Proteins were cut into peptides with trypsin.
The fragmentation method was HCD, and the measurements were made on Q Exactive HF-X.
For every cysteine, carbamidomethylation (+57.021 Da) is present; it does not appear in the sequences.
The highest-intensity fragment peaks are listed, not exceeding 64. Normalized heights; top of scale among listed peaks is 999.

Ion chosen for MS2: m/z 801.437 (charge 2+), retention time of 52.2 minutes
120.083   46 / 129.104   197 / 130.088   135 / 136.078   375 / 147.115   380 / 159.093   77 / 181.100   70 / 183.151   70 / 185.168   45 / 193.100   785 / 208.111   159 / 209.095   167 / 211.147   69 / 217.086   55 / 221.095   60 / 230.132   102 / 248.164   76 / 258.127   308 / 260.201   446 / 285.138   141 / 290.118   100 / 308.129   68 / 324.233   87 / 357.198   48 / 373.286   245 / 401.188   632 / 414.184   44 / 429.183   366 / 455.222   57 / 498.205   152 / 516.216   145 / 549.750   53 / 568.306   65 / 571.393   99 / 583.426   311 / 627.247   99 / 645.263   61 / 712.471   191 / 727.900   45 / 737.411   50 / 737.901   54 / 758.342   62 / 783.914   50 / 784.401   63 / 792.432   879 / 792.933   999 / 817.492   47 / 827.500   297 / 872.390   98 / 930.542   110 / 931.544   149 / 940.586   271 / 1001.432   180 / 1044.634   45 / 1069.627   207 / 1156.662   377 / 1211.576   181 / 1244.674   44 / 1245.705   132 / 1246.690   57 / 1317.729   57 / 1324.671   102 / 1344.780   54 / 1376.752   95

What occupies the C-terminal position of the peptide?
K = lysine.

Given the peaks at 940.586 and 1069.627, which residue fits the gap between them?
Difference 129.041, in line with glutamate (E) (residue mass 129.043).

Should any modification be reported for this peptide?
No modifications to list.

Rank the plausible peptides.
1. QPGYSEIDEPIILK	0.99

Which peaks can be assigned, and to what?
792.933 -> precursor-H2O 2+ 13C | 792.432 -> precursor-H2O 2+ | 193.100 -> int(GY-CO) | 260.201 -> y2 | 147.115 -> y1 | 1156.662 -> y10 | 136.078 -> imm. Y | 429.183 -> b4-NH3 | 583.426 -> y5 | 827.500 -> y7 | 940.586 -> y8 | 373.286 -> y3 | 1069.627 -> y9 | 129.104 -> y1-H2O | 712.471 -> y6 | 1211.576 -> b11-H2O | 1001.432 -> b9-H2O | 209.095 -> b2-NH3 | 208.111 -> b2-H2O | 516.216 -> b5-NH3 | 130.088 -> y1-NH3 | 1324.671 -> b12-H2O | 290.118 -> int(GYS-H2O) | 872.390 -> b8-H2O | 1376.752 -> y12 | 324.233 -> int(PII) | 183.151 -> int(PI-CO) | 211.147 -> int(PI) | 308.129 -> int(GYS) | 758.342 -> b7-NH3 | 645.263 -> b6-NH3 | 221.095 -> int(GY) | 455.222 -> int(IDEP) | 217.086 -> int(SE) | 737.411 -> y13 2+

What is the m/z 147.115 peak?
That's y1 at m/z 147.115, in other words the last residue (K), charge 1+.

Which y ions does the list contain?
y1, y2, y3, y5, y6, y7, y8, y9, y10, y12 and y13.

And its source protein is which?
Transpeptidase (Penicillin-binding protein 2A) (pbpA, A0A2X0QD62, Brochothrix thermosphacta), residues 402 to 415; the same sequence is also encoded elsewhere (other genes: 1).

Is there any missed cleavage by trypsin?
None.